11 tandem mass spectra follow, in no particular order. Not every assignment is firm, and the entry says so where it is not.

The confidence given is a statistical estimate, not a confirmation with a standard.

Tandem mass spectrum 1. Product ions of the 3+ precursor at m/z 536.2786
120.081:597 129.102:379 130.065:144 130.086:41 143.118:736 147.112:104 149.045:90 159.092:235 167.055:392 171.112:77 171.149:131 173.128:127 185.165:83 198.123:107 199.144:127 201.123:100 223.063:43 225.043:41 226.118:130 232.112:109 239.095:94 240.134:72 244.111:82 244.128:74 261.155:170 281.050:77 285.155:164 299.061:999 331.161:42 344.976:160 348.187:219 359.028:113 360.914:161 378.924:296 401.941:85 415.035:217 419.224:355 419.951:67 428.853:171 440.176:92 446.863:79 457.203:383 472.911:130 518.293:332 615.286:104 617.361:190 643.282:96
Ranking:
1) [+57.0215]-LNGDWFSIVVASNK, probability 0.90
PTMs: carbamidomethylation on the N-terminus; Chemical formula: C73H111N19O22; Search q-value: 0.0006; Order not shown by the fragments: G3-D4, F6-I8
Interpreted peaks: 147.11 [y_1]; 261.16 [y_2]; 348.19 [y_3]; 419.22 [y_4]; 518.29 [y_5]; 617.36 [y_6]; 171.11 [b_1]; 285.16 [b_2]; 457.20 [b_4]; 643.28 [b_5]; 129.10 [y_1-H2O]; 130.09 [y_1-NH3]; 244.13 [y_2-NH3]; 331.16 [y_3-NH3]; 440.18 [b_4-NH3]; 143.12 [a_1]; 615.29 [a_5]; 171.15 [int(VV-CO)]; 173.13 [int(SI-CO)]; 199.14 [int(VV)]; 201.12 [int(SI)]; 120.08 [Imm-F]; 159.09 [Imm-W]

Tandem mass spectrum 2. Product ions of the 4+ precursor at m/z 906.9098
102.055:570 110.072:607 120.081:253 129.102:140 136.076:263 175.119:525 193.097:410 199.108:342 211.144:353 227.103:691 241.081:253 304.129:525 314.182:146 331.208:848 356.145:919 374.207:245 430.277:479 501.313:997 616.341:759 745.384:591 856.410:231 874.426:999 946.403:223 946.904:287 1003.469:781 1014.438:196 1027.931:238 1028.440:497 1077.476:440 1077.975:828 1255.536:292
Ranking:
1) [+57.0215]-YTFPGHFTDSC[+57.0215]SSHPLYVPEELEEEDAVGVR, probability 0.30
Interpreted peaks: 175.12 [y_1]; 331.21 [y_3]; 430.28 [y_4]; 501.31 [y_5]; 616.34 [y_6]; 745.38 [y_7]; 874.43 [y_8]; 1003.47 [y_9]; 946.40 [b_16^2]; 1027.93 [b_17^2]; 1077.48 [b_18^2]; 314.18 [y_3-NH3]; 856.41 [y_8-H2O]; 304.13 [b_2-H2O]; 193.10 [a_1]; 199.11 [int(PE-CO)]; 211.14 [int(PL)]; 227.10 [int(PE)]; 356.15 [int(PEE)]; 374.21 [int(PLY)]; 102.06 [Imm-E]; 110.07 [Imm-H]; 120.08 [Imm-F]; 136.08 [Imm-Y]; 946.90 [b_16^2 isotope]; 1028.44 [b_17^2 isotope]; 1077.98 [b_18^2 isotope]

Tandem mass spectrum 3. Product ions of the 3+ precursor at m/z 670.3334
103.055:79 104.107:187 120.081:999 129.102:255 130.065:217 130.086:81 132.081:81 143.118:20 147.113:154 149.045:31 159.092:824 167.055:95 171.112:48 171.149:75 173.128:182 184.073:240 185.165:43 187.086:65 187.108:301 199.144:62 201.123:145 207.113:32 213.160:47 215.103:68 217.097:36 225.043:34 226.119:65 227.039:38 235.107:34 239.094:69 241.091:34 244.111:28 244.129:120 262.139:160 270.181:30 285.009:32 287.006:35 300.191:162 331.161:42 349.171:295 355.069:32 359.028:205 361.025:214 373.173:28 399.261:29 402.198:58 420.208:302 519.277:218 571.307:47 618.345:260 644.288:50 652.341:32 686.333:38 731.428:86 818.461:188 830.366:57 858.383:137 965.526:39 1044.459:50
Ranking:
1) DVDKLN[+0.9840]GDWFSIVVASDK, probability 0.98
PTMs: deamidation on N6; Chemical formula: C90H137N21O31; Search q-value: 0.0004; Order not shown by the fragments: D1-V2, D3-L5, G7-D8
Interpreted peaks: 147.11 [y_1]; 262.14 [y_2]; 349.17 [y_3]; 420.21 [y_4]; 519.28 [y_5]; 618.35 [y_6]; 731.43 [y_7]; 818.46 [y_8]; 965.53 [y_9]; 215.10 [b_2]; 571.31 [b_5]; 686.33 [b_6]; 858.38 [b_8]; 1044.46 [b_9]; 129.10 [y_1-H2O]; 130.09 [y_1-NH3]; 244.13 [y_2-H2O]; 331.16 [y_3-H2O]; 402.20 [y_4-H2O]; 187.11 [a_2]; 143.12 [int(VA-CO)]; 171.11 [int(VA)]; 171.15 [int(VV-CO)]; 173.13 [int(SI-CO)]; 185.17 [int(IV-CO)]; 199.14 [int(VV)]; 201.12 [int(SI)]; 207.11 [int(FS-CO)]; 213.16 [int(IV)]; 217.10 [int(FS-H2O)]; 235.11 [int(FS)]; 270.18 [int(VVA)]; 300.19 [int(SIV)]; 373.17 [int(VASD)]; 399.26 [int(SIVV)]; 120.08 [Imm-F]; 159.09 [Imm-W]

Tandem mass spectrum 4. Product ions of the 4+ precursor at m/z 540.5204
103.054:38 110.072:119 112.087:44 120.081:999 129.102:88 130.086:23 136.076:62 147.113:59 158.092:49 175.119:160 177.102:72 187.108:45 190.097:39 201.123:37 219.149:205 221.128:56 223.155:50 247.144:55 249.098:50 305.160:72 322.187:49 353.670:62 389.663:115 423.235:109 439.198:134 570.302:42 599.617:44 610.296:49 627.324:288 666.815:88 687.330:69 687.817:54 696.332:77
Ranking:
1) VFVQHIDVLENSLGFTFR plus a calcium ion in place of two protons (+37.947 Da), site not determined, probability 0.90
Interpreted peaks: 175.12 [y_1]; 322.19 [y_2]; 423.24 [y_3]; 570.30 [y_4]; 627.32 [y_5]; 687.33 [y_17^3]; 247.14 [b_2]; 439.20 [b_7^2]; 666.82 [b_11^2]; 158.09 [y_1-NH3]; 305.16 [y_2-NH3]; 610.30 [y_5-NH3]; 219.15 [a_2]; 201.12 [int(SL)]; 110.07 [Imm-H]; 112.09 [Imm-R-NH3]; 120.08 [Imm-F]

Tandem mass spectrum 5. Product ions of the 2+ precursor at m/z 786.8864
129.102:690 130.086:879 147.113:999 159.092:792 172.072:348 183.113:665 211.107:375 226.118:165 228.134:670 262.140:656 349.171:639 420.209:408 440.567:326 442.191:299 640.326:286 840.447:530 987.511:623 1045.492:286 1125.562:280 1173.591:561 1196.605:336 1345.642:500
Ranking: unassigned

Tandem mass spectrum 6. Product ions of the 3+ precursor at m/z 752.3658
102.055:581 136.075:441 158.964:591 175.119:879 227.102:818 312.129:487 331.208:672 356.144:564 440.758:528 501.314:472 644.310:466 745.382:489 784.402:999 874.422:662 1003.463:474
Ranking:
1) SSHPLYVPEELEEEDAVGVR, probability 0.90
PTMs: none; Chemical formula: C98H151N25O36; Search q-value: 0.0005; Order not shown by the fragments: S1-H3, P4-V7, P8-L11, E14-D15, A16-V17, G18-V19
Interpreted peaks: 175.12 [y_1]; 331.21 [y_3]; 501.31 [y_5]; 745.38 [y_7]; 874.42 [y_8]; 1003.46 [y_9]; 312.13 [b_3]; 784.40 [b_7]; 227.10 [int(PE)]; 356.14 [int(PEE)]; 102.06 [Imm-E]; 136.08 [Imm-Y]

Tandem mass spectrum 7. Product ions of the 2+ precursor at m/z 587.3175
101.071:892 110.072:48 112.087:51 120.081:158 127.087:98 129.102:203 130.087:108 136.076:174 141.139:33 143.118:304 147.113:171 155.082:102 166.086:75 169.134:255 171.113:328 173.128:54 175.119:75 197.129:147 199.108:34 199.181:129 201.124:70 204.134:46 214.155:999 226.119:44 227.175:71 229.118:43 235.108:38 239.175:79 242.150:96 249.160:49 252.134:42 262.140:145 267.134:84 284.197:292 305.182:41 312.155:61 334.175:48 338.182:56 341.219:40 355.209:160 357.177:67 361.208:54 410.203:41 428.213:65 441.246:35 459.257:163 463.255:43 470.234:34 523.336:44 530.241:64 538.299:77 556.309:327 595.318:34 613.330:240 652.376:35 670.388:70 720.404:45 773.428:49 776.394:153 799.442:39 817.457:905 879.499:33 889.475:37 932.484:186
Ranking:
1) AVLFEGPPGTGK picked at isotope +1, probability 0.90
PTMs: none; Chemical formula: C54H85N13O16; Order not shown by the fragments: A1-V2, F4-E5, P8-G9
Interpreted peaks: 147.11 [y_1]; 204.13 [y_2]; 305.18 [y_3]; 459.26 [y_5]; 556.31 [y_6]; 613.33 [y_7]; 171.11 [b_2]; 284.20 [b_3]; 129.10 [y_1-H2O]; 130.09 [y_1-NH3]; 441.25 [y_5-H2O]; 538.30 [y_6-H2O]; 595.32 [y_7-H2O]; 143.12 [a_2]; 252.13 [int(GPP)]; 410.20 [int(PPGTG)]; 120.08 [Imm-F]

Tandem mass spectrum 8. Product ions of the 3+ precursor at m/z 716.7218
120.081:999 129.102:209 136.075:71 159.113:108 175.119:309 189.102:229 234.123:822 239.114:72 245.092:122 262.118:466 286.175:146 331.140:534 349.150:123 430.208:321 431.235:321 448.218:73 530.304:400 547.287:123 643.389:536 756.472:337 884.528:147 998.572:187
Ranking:
1) [+57.0215]-GFSVVLFNTQNQLLVQQR, probability 0.70
Interpreted peaks: 175.12 [y_1]; 431.24 [y_3]; 530.30 [y_4]; 643.39 [y_5]; 756.47 [y_6]; 884.53 [y_7]; 998.57 [y_8]; 262.12 [b_2]; 349.15 [b_3]; 448.22 [b_4]; 547.29 [b_5]; 331.14 [b_3-H2O]; 430.21 [b_4-H2O]; 234.12 [a_2]; 286.18 [int(SVV)]; 120.08 [Imm-F]

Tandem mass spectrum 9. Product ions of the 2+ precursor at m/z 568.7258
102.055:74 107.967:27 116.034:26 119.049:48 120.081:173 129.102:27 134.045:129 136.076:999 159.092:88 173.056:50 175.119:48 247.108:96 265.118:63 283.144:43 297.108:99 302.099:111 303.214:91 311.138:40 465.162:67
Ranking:
1) DGEYFVEYD, probability 0.99
PTMs: none; Chemical formula: C52H65N9O20; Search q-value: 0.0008; Order not shown by the fragments: D1-G2, F5-E7
Interpreted peaks: 134.05 [y_1]; 297.11 [y_2]; 173.06 [b_2]; 302.10 [b_3]; 465.16 [b_4]; 116.03 [y_1-H2O]; 283.14 [int(YF-CO)]; 311.14 [int(YF)]; 102.06 [Imm-E]; 120.08 [Imm-F]; 136.08 [Imm-Y]

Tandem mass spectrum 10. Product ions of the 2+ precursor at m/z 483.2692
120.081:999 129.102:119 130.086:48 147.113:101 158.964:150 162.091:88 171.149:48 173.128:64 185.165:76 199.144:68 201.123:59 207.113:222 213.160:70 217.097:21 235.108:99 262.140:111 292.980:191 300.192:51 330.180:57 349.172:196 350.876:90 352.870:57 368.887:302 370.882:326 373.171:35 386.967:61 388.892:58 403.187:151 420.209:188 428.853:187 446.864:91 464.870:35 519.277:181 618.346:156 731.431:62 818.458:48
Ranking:
1) FSIVVASDK, probability 0.99
PTMs: none; Chemical formula: C44H72N10O14; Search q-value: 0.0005; Order not shown by the fragments: none
Interpreted peaks: 147.11 [y_1]; 262.14 [y_2]; 349.17 [y_3]; 420.21 [y_4]; 519.28 [y_5]; 618.35 [y_6]; 731.43 [y_7]; 818.46 [y_8]; 235.11 [b_2]; 129.10 [y_1-H2O]; 130.09 [y_1-NH3]; 217.10 [b_2-H2O]; 330.18 [b_3-H2O]; 207.11 [a_2]; 171.15 [int(VV-CO)]; 173.13 [int(SI-CO)]; 185.17 [int(IV-CO)]; 199.14 [int(VV)]; 201.12 [int(SI)]; 213.16 [int(IV)]; 300.19 [int(SIV)]; 373.17 [int(VASD)]; 120.08 [Imm-F]

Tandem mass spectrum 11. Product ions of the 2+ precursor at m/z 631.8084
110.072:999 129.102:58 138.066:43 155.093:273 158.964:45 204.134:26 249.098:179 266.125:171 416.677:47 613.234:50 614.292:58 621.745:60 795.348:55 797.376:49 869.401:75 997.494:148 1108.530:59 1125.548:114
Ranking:
1) HQTVLENTNGK with a sodium ion in place of a proton (+21.982 Da); the site is not settled, probability 0.40
Interpreted peaks: 204.13 [y_2]; 797.38 [y_7]; 997.49 [y_9]; 1125.55 [y_10]; 266.13 [b_2]; 129.10 [y_1-H2O]; 1108.53 [y_10-NH3]; 249.10 [b_2-NH3]; 110.07 [Imm-H]

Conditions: The analysed material came from Rattus norvegicus. Digestion protease: trypsin.